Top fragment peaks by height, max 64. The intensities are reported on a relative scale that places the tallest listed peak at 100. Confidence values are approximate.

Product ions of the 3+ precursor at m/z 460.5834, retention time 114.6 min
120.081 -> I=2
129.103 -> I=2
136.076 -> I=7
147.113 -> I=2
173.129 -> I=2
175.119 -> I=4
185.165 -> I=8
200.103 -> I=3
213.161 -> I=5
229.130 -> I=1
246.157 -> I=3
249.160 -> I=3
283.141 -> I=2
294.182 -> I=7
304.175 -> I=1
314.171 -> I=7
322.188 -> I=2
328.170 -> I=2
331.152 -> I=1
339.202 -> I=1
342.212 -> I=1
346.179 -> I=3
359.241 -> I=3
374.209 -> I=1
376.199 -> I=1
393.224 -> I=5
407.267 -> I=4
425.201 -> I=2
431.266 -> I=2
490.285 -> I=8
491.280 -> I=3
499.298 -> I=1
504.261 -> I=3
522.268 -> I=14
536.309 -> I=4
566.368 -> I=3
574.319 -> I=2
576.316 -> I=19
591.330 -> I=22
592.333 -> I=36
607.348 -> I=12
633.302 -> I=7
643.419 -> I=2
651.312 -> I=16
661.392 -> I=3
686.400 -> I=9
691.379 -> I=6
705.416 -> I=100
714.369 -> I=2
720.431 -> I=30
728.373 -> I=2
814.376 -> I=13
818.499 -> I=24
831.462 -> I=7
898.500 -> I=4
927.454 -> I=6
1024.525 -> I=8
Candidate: NLKPLYEEFAR
Probability: 0.99
Modifications: none
Monoisotopic mass: 1378.7245 Da
Share of listed intensity explained: 19%
Cleavages seen: 7 of 10
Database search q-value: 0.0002
Precursor neutral mass: 1378.728 Da
Assigned peaks: 120.081 imm(F); 136.076 imm(Y); 175.119 y1; 229.130 y2-17; 246.157 y2; 339.202 b3-17; 374.209 PLY internal; 376.199 y3-17; 393.224 y3; 504.261 y4-18; 522.268 y4; 566.368 b5; 633.302 y5-18; 651.312 y5; 814.376 y6; 927.454 y7

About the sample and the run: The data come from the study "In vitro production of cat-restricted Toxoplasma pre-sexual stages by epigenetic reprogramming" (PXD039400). The study's record names Homo sapiens and Toxoplasma gondii RH. The digestion used trypsin. For these measurements the instrument was Q Exactive HF.